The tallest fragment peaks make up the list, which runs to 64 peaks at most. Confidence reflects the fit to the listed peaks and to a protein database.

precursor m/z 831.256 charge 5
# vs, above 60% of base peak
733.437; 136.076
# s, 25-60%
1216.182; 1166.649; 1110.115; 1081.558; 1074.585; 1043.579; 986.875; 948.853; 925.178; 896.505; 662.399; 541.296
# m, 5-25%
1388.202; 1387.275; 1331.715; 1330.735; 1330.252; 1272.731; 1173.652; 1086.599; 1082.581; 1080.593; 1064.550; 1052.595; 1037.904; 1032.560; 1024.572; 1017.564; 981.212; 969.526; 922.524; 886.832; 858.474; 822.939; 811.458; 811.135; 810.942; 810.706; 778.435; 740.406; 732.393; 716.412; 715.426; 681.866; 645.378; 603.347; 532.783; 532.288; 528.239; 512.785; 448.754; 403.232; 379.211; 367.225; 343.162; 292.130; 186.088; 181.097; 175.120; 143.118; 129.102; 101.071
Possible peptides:
* QHLLGLAYQGLNADNLVIDFIKANAKGTVGSVVETVIDR (99%)
Modifications: none; Formula: C185H303N51O57; Explained intensity: 81%; Bond coverage: 26 of 38; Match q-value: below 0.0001; Species: Methanococcus maripaludis; Observed mass: 4151.244 Da; Order taken from the database: Q1-L3, L4-L6, F20-I21, N24-K26, G27-T28, S31-V33, T35-V36, I37-D38
Assigned peaks:
- y1, 175.120
- y3, 403.232
- y5, 603.347
- y6, 732.393
- y9, 1017.564
- y10, 1074.585
- y11, 1173.652
- y13, 1331.715
- y16++, 822.939
- y17++, 858.474
- y18++, 922.524
- y20++, 1052.595
- y21++, 1110.115
- y21+++, 740.406
- y22++, 1166.649
- y23++, 1216.182
- y23+++, 811.135
- y24++, 1272.731
- y25+++, 886.832
- y26++, 1387.275
- y26+++, 925.178
- y27+++, 948.853
- y28+++, 986.875
- y30+++, 1043.579
- b3, 379.211
- b6, 662.399
- b7, 733.437
- b7++, 367.225
- b8, 896.505
- b8++, 448.754
- b9, 1024.572
- b9++, 512.785
- b10++, 541.296
- b5-NH3, 532.288
- b6-NH3, 645.378
- b7-H2O, 715.426
- b7-NH3, 716.412
- b10-NH3, 1064.550
- b10-NH3++, 532.783
- b13-NH3++, 681.866
- a1, 101.071
- int QG, 186.088
- int YQ, 292.130
- int DNL, 343.162
- imm. Y, 136.076

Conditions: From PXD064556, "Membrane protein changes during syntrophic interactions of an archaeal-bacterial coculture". The study covers Nitratidesulfovibrio vulgaris str. Hildenborough and Methanococcus maripaludis S2. Experimental condition: treatment: monoculture; material: whole cells; medium: CCMA medium, anaerobic, 37 °C; time: stationary phase. Proteins were subjected to digestion with trypsin. Spectra were acquired by HCD fragmentation; the instrument was Orbitrap Exploris 480.